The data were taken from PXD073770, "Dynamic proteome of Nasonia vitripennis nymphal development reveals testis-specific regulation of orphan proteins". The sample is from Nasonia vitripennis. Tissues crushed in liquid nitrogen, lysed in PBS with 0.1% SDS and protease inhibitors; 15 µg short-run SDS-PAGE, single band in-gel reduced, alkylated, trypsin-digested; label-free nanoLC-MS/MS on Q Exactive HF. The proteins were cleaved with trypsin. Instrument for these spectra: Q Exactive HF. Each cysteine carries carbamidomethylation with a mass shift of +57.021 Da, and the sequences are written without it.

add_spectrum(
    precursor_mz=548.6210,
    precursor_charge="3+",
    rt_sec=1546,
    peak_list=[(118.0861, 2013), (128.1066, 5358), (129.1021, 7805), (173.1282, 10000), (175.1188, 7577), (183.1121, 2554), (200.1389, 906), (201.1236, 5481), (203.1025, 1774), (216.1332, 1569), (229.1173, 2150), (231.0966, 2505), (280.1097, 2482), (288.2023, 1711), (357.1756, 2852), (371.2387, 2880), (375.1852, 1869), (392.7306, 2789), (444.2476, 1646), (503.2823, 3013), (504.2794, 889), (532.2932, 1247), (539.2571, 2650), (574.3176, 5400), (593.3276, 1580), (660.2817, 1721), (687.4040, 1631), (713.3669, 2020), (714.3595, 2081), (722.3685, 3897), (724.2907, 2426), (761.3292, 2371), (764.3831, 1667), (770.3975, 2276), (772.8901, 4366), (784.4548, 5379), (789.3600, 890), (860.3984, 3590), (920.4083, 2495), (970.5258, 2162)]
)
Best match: VTEESKDAPLAKQEV
Match confidence: 0.99
Other candidates: n/a
Mods: none; Chemical formula: C70H118N18O27; Share of listed intensity explained: 60%; Bonds covered: 11 of 14; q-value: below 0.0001; Protein: Transcription factor BTF3 (100114193, A0A7M7GC88); Residues: 172-186; Observed mass: 1642.841 Da
Identified fragments:
118.0861	y1
173.1282	a2
183.1121	b2-H2O
200.1389	AK internal
201.1236	b2
203.1025	TE-CO internal
216.1332	SK internal
229.1173	y2-H2O
231.0966	TE internal
357.1756	y3-H2O
375.1852	y3
392.7306	y7++
503.2823	y4
574.3176	y5
593.3276	y11++
687.4040	y6
713.3669	y13-H2O++
722.3685	y13++
764.3831	y14-NH3++
772.8901	y14++
784.4548	y7
789.3600	b7
860.3984	b8
970.5258	y9